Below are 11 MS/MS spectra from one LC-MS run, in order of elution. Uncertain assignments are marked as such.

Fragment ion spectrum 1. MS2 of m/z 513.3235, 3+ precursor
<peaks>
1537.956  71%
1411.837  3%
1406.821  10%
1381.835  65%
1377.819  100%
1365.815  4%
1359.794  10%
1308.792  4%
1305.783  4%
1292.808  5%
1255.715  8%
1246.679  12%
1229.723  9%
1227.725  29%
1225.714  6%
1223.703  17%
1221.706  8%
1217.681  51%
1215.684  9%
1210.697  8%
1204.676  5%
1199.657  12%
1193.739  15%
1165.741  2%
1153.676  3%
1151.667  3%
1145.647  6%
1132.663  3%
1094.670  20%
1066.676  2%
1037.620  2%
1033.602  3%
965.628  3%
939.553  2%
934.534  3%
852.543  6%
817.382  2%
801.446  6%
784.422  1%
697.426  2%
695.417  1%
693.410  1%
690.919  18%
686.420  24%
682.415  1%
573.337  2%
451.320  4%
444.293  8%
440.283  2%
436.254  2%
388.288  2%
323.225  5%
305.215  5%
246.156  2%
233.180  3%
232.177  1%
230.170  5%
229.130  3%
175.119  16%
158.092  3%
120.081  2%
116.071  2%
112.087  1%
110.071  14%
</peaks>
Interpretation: [TMTpro]-K[TMTpro]DLEVVAR
Match probability: 0.99
Molecular formula: C56[13C]14H122N14[15N]4O19
Calculated monoisotopic mass: 1536.9485 Da
Explained intensity: 29%
Cleavage: one end was not made by the enzyme
Order not fixed by the main ion series: none
Peak identities:
- imm R-NH3, 112.087
- y1-NH3, 158.092
- y1, 175.119
- y2-NH3, 229.130
- y2, 246.156
- intact tag, 305.215
- y4, 444.293
- y5, 573.337
- y6, 686.420
- y7-NH3, 784.422
- y7, 801.446
- b2, 852.543
- b3, 965.628
- a4, 1066.676
- b4, 1094.670
- a5, 1165.741
- b5, 1193.739
- b6, 1292.808
- prec, 1537.956

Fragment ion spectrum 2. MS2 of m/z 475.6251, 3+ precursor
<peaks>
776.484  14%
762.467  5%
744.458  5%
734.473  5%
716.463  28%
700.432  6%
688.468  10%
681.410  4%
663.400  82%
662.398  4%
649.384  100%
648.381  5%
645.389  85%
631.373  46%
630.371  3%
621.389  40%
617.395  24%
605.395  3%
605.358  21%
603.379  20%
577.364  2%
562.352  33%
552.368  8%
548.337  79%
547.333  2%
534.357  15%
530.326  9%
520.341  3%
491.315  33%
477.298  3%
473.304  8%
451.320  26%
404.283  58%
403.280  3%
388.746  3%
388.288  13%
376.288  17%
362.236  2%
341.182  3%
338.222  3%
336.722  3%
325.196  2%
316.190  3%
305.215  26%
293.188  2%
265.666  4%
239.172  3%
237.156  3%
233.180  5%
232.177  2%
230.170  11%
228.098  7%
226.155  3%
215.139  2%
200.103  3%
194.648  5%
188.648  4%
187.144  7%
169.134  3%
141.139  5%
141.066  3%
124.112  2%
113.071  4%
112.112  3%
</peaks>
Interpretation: [TMTpro]-VSGTLET[Dehydrated]K[TMTpro]
Match probability: 0.55
Alternative assignments: [TMTpro]-VSGTLE[Dehydrated]TK[TMTpro] [0.35]
The site of the modification is ambiguous.
Peak identities (top candidate):
- int TL-CO, 187.144
- int TL, 215.139
- intact tag, 305.215
- a1, 376.288
- y4++, 388.746
- b1, 404.283
- y1, 451.320
- b2-H2O, 473.304
- b2, 491.315
- a3, 520.341
- b3-H2O, 530.326
- y2, 534.357
- b3, 548.337
- a4, 621.389
- b4-H2O, 631.373
- y3-H2O, 645.389
- b4, 649.384
- y3, 663.400
- a5, 734.473
- b5-H2O, 744.458
- b5, 762.467
- y4, 776.484

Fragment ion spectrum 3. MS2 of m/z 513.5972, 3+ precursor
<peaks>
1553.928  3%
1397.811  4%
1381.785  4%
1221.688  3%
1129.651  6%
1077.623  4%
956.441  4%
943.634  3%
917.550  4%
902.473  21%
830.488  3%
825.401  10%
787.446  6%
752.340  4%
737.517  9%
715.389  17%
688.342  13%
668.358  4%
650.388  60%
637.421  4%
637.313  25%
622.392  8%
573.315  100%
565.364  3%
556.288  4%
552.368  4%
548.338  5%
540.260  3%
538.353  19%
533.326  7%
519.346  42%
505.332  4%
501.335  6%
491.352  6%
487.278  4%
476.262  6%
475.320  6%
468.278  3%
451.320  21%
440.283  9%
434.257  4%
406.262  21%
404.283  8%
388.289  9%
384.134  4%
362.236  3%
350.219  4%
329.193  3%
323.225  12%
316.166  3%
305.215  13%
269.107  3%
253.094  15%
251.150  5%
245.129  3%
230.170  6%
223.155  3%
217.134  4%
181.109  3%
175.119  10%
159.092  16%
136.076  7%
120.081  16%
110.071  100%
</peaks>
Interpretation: [TMTpro]-TIMHDPFAM[Oxidation]R
Match probability: 0.99
Molecular formula: C61[13C]7H108N16[15N]2O18S2
Calculated monoisotopic mass: 1537.7706 Da
Explained intensity: 68%
Order not fixed by the main ion series: F7-M9
Peak identities:
- imm H, 110.071
- imm F, 120.081
- y1, 175.119
- int PF-CO, 217.134
- int PF, 245.129
- int HD, 253.094
- int MH, 269.107
- intact tag, 305.215
- int PFA, 316.166
- y3-CH4SO, 329.193
- int MHD, 384.134
- b1, 406.262
- y4-CH4SO, 476.262
- a2, 491.352
- b2-H2O, 501.335
- b2, 519.346
- y4, 540.260
- y5-CH4SO, 573.315
- a3, 622.392
- y5, 637.313
- b3, 650.388
- y6-CH4SO, 688.342
- y6, 752.340
- b4, 787.446
- y7-CH4SO, 825.401
- b5, 902.473
- y8-CH4SO, 956.441

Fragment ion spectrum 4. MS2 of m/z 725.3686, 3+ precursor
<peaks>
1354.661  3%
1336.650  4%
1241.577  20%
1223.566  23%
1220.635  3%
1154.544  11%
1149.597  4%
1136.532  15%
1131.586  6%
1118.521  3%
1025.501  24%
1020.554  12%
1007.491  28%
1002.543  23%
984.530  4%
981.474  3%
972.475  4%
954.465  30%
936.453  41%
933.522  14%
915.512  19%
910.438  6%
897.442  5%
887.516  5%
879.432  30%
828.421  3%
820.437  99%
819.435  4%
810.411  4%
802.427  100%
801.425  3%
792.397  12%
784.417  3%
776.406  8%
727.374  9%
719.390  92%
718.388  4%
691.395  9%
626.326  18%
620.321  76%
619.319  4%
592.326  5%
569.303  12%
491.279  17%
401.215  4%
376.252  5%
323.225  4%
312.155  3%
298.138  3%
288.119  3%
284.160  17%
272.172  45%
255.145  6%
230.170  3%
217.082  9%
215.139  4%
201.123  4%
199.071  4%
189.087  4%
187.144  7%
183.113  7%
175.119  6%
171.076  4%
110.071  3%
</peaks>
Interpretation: [TMTpro]-ADEVTLSEAGS[Dehydrated]TTGPAEPR
Match probability: 0.65
Alternative assignments: [TMTpro]-ADEVTLSEAGST[Dehydrated]TGPAEPR [0.25]
The site of the modification is ambiguous.
Peak identities (top candidate):
- int S[Dehydrated]T, 171.076
- y1, 175.119
- int VT-H2O, 183.113
- int TL-CO, 187.144
- int SE-CO, 189.087
- int SE-H2O, 199.071
- int VT, 201.123
- int TL, 215.139
- int SE, 217.082
- y2-NH3, 255.145
- y2, 272.172
- int SEA, 288.119
- int PAE, 298.138
- b1, 376.252
- y3, 401.215
- b2, 491.279
- y5, 569.303
- a3, 592.326
- b3, 620.321
- y6, 626.326
- a4, 691.395
- b4, 719.390
- y7, 727.374
- b5-H2O, 802.427
- y8-H2O, 810.411
- b5, 820.437
- y8, 828.421
- y9-H2O, 879.432
- y9, 897.442
- b6-H2O, 915.512
- b6, 933.522
- y10-H2O, 936.453
- y10, 954.465
- b7-H2O, 1002.543
- y11-H2O, 1007.491
- b7, 1020.554
- y11, 1025.501
- b8-H2O, 1131.586
- y12-H2O, 1136.532
- b8, 1149.597
- y12, 1154.544
- b9, 1220.635
- y13-H2O, 1223.566
- y13, 1241.577
- y14-H2O, 1336.650
- y14, 1354.661

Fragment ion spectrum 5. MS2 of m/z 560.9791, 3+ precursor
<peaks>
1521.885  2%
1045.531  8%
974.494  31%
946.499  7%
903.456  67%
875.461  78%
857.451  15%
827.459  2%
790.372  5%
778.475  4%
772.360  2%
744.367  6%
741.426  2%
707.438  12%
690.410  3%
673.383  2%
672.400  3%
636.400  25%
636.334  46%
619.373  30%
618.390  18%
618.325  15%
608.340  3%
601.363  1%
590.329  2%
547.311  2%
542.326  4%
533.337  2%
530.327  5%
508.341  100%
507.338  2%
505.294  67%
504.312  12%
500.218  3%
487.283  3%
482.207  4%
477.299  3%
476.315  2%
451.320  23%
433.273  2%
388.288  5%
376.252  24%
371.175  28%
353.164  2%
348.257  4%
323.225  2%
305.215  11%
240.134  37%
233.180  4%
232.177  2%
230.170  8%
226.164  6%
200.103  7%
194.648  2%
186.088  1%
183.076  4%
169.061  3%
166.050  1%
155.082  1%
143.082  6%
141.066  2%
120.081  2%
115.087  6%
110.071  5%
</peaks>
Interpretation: [TMTpro]-AEMN[Ammonia-loss]GLAAQGK[TMTpro]
Match probability: 0.75
Peak identities:
- int AA-CO, 115.087
- int AA, 143.082
- int QG, 186.088
- int AQ, 200.103
- y1++, 226.164
- intact tag, 305.215
- a1, 348.257
- b1, 376.252
- y1, 451.320
- a2, 477.299
- b2-H2O, 487.283
- b2, 505.294
- y2, 508.341
- a3, 608.340
- b3-H2O, 618.325
- y3-H2O, 618.390
- y3-NH3, 619.373
- b3, 636.334
- y3, 636.400
- y4-NH3, 690.410
- y4, 707.438
- b5-H2O, 772.360
- y5, 778.475
- b5, 790.372
- a6, 875.461
- b6, 903.456
- a7, 946.499
- b7, 974.494
- b8, 1045.531

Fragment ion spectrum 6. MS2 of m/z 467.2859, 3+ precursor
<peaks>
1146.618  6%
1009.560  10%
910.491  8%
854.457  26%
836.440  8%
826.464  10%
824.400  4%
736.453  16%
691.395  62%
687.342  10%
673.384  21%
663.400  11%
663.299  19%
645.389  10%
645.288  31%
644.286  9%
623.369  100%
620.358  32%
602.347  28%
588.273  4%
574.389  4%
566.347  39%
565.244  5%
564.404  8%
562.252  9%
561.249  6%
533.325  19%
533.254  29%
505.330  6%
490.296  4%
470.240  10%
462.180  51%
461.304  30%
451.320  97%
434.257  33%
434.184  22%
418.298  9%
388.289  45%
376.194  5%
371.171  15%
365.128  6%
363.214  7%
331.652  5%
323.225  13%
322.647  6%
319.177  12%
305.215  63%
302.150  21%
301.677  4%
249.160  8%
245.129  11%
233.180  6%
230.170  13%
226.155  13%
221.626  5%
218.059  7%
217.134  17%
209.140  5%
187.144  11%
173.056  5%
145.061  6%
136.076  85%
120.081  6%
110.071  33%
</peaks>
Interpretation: no confident match

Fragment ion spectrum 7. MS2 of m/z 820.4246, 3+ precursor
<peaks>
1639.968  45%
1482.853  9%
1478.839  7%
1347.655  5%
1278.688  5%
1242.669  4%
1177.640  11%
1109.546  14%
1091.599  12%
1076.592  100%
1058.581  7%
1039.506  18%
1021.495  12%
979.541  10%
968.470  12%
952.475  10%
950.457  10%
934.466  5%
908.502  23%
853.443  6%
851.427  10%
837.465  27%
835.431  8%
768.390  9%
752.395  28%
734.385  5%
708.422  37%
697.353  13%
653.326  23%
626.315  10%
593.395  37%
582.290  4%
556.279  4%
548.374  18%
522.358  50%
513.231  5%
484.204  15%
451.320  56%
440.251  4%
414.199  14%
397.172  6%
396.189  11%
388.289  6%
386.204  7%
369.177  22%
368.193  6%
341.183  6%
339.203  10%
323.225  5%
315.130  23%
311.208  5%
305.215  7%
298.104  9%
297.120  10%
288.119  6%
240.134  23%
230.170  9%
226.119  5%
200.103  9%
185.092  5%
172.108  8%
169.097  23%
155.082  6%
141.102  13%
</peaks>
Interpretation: QADVPAAVTDAAATTPAAEDAAK[TMTpro]
Match probability: 0.99
Molecular formula: C98[13C]7H172N26[15N]2O39
Calculated monoisotopic mass: 2458.2512 Da
Explained intensity: 76%
Order not fixed by the main ion series: Q1-A2, P5-A6
Peak identities:
- int PA-CO, 141.102
- int PA, 169.097
- a2, 172.108
- b2, 200.103
- int PAA, 240.134
- int TDA, 288.119
- b3-H2O, 297.120
- b3-NH3, 298.104
- intact tag, 305.215
- b3, 315.130
- int VPAA, 339.203
- int TPAA, 341.183
- int PAAE, 369.177
- a4, 386.204
- b4-H2O, 396.189
- b4-NH3, 397.172
- b4, 414.199
- int PAAVT, 440.251
- y1, 451.320
- int PAAED, 484.204
- y2, 522.358
- b6, 582.290
- y3, 593.395
- b7, 653.326
- y4, 708.422
- b8-H2O, 734.385
- b8, 752.395
- b9-H2O, 835.431
- y5, 837.465
- b9, 853.443
- y6, 908.502
- b10-H2O, 950.457
- b10, 968.470
- y7, 979.541
- b11-H2O, 1021.495
- b11, 1039.506
- y8-H2O, 1058.581
- y8, 1076.592
- y9, 1177.640
- y10, 1278.688

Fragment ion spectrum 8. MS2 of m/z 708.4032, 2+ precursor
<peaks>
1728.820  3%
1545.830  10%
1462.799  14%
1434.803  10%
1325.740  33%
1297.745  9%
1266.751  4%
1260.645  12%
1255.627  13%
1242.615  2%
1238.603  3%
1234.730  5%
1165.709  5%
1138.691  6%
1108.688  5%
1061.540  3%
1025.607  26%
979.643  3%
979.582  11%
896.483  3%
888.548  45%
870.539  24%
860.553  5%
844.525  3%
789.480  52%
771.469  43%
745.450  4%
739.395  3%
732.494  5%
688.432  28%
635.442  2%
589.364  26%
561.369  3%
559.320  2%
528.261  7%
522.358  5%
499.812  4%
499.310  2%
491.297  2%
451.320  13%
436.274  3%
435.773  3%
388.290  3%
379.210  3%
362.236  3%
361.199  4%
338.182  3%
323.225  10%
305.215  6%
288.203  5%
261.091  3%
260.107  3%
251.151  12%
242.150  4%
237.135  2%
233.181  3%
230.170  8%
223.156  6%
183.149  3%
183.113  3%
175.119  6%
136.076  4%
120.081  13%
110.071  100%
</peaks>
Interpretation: [TMTpro]-GQVVTVHLQM
Match probability: 0.99
Molecular formula: C56[13C]7H107N15[15N]2O17S
Calculated monoisotopic mass: 1414.7927 Da
Explained intensity: 62%
Cleavage: one end was not made by the enzyme
Order not fixed by the main ion series: Q2-V3
Peak identities:
- imm H, 110.071
- int HL-CO, 223.156
- int VH, 237.135
- int LQ, 242.150
- int HL, 251.151
- y2-H2O, 260.107
- y2-NH3, 261.091
- intact tag, 305.215
- int TVH, 338.182
- b1, 362.236
- int HLQ, 379.210
- y4, 528.261
- a3, 561.369
- b3, 589.364
- b4, 688.432
- b5-H2O, 771.469
- b5, 789.480
- a6, 860.553
- b6-H2O, 870.539
- b6, 888.548
- b7, 1025.607
- b8, 1138.691
- b9, 1266.751

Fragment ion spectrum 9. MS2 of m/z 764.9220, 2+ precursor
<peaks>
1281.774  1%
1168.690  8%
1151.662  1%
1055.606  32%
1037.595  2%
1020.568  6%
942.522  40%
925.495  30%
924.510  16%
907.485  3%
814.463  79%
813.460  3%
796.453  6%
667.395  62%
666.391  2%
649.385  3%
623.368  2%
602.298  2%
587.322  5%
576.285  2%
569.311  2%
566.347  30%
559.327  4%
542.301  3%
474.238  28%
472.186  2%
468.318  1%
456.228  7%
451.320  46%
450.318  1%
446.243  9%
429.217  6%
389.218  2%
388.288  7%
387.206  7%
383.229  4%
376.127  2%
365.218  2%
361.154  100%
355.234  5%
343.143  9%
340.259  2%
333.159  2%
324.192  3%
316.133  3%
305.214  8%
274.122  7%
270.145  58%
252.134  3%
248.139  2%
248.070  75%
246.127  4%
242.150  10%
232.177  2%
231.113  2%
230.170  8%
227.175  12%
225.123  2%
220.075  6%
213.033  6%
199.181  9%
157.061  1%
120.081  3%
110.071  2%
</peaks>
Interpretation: SC[Carbamidomethyl]LLLQFTDK[TMTpro]
Match probability: 0.99
Molecular formula: C62[13C]7H114N14[15N]2O20S
Calculated monoisotopic mass: 1527.8292 Da
Explained intensity: 83%
Order not fixed by the main ion series: S1-C2
Peak identities:
- imm F, 120.081
- int LL-CO, 199.181
- a2, 220.075
- int LL, 227.175
- int LQ, 242.150
- int C[Carbamidomethyl]L-CO, 246.127
- b2, 248.070
- int C[Carbamidomethyl]L, 274.122
- intact tag, 305.214
- a3, 333.159
- int LLL, 340.259
- b3-H2O, 343.143
- int LLQ, 355.234
- b3, 361.154
- int C[Carbamidomethyl]LL, 387.206
- int LQF, 389.218
- a4, 446.243
- y1, 451.320
- b4-H2O, 456.228
- int LLLQ, 468.318
- b4, 474.238
- a5, 559.327
- y2, 566.347
- b5-H2O, 569.311
- b5, 587.322
- y3-H2O, 649.385
- y3, 667.395
- y4-H2O, 796.453
- y4, 814.463
- y5-H2O, 924.510
- y5-NH3, 925.495
- y5, 942.522
- y6-H2O, 1037.595
- y6, 1055.606
- y7-NH3, 1151.662
- y7, 1168.690
- y8, 1281.774

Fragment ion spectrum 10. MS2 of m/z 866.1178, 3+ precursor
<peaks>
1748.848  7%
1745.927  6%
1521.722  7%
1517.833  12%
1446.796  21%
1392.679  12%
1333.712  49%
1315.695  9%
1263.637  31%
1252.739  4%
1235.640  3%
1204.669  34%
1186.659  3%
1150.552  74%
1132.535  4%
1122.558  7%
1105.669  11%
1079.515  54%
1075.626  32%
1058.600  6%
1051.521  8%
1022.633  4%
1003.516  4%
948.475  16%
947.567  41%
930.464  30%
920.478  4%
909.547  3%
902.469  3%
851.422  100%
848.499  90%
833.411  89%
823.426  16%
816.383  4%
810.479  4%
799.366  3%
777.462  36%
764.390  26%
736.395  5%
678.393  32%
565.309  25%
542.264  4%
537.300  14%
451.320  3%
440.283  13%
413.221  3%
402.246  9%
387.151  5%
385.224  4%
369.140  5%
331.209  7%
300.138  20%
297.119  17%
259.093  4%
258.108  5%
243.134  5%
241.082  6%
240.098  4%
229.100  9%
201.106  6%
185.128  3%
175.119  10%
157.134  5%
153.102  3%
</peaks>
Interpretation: [TMTpro]-Q[Ammonia-loss]GQYSPMAIEEQVAVIYAGVR
Match probability: 0.35
Alternative assignments: [TMTpro]-QGQ[Ammonia-loss]YSPMAIEEQVAVIYAGVR [0.35]
The site of the modification is ambiguous.
Peak identities (top candidate):
- int AI-CO, 157.134
- y1, 175.119
- int AI, 185.128
- int PM-CO, 201.106
- int PM, 229.100
- int EQ-H2O, 240.098
- int EE-H2O, 241.082
- int IE, 243.134
- int EQ, 258.108
- int EE, 259.093
- int PMA, 300.138
- y3, 331.209
- int EEQ-H2O, 369.140
- int EEQ, 387.151
- y4, 402.246
- int PMAI, 413.221
- int PMAIE, 542.264
- y5, 565.309
- y6, 678.393
- a4, 736.395
- b4, 764.390
- y7, 777.462
- a5, 823.426
- b5-H2O, 833.411
- y8, 848.499
- b5, 851.422
- a6, 920.478
- b6-H2O, 930.464
- y9, 947.567
- b6, 948.475
- a7, 1051.521
- y10-NH3, 1058.600
- y10, 1075.626
- b7, 1079.515
- a8, 1122.558
- b8-H2O, 1132.535
- b8, 1150.552
- y11-H2O, 1186.659
- y11, 1204.669
- a9, 1235.640
- b9, 1263.637
- y12-H2O, 1315.695
- y12, 1333.712
- b10, 1392.679
- y13, 1446.796
- y14, 1517.833
- b11, 1521.722
- y16, 1745.927
- b13, 1748.848

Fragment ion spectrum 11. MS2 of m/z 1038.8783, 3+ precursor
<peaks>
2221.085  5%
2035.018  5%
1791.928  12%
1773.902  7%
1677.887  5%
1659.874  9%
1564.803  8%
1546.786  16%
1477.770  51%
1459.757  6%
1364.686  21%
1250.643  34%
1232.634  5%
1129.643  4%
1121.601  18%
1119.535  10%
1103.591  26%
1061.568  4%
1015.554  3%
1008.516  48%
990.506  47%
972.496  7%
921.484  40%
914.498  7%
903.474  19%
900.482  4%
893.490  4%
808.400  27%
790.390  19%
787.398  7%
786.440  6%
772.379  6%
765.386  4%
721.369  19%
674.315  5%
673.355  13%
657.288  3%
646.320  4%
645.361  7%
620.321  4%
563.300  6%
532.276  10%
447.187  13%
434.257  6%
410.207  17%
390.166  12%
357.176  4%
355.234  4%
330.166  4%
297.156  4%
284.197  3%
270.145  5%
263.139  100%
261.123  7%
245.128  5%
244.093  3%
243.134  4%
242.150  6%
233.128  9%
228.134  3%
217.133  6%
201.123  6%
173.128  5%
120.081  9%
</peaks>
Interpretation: [TMTpro]-EEGTSLSLENLSLNPYEGLLLQFPF
Match probability: 0.99
Molecular formula: C137[13C]7H221N29[15N]2O45
Calculated monoisotopic mass: 3113.6133 Da
Explained intensity: 86%
Cleavage: one end was not made by the enzyme
Order not fixed by the main ion series: P15-Q22, P24-F25
Peak identities:
- imm F, 120.081
- int SL-CO, 173.128
- int SL, 201.123
- int NL, 228.134
- int PY-CO, 233.128
- int LQ, 242.150
- int LE, 243.134
- int EN, 244.093
- y2-H2O, 245.128
- int PY, 261.123
- y2, 263.139
- int GLL, 284.197
- int SLE, 330.166
- int LLQ, 355.234
- int LEN, 357.176
- int PYE, 390.166
- y3, 410.207
- b1, 434.257
- int PYEG, 447.187
- b2, 563.300
- b3, 620.321
- int PYEGLL, 673.355
- b4, 721.369
- b5-H2O, 790.390
- b5, 808.400
- a6, 893.490
- b6-H2O, 903.474
- b6, 921.484
- b7-H2O, 990.506
- b7, 1008.516
- b8-H2O, 1103.591
- b8, 1121.601
- b9-H2O, 1232.634
- b9, 1250.643
- b10, 1364.686
- b11-H2O, 1459.757
- b11, 1477.770
- b12-H2O, 1546.786
- b12, 1564.803
- b13-H2O, 1659.874
- b13, 1677.887
- b14, 1791.928
- b16-NH3, 2035.018
- b18-NH3, 2221.085

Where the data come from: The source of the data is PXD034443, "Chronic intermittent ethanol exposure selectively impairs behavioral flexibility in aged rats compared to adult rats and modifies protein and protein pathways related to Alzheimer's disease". In terms of species, the sample is from Rattus norvegicus. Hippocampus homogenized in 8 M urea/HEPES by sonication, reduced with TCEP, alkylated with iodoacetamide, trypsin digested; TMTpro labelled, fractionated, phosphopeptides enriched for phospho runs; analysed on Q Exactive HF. The sample: material: hippocampus; time: young adult (8 weeks old at start); tmt mix: ethanol gavage and water gavage rats; fraction: 5. Digestion: trypsin. For these measurements the instrument was Q Exactive HF.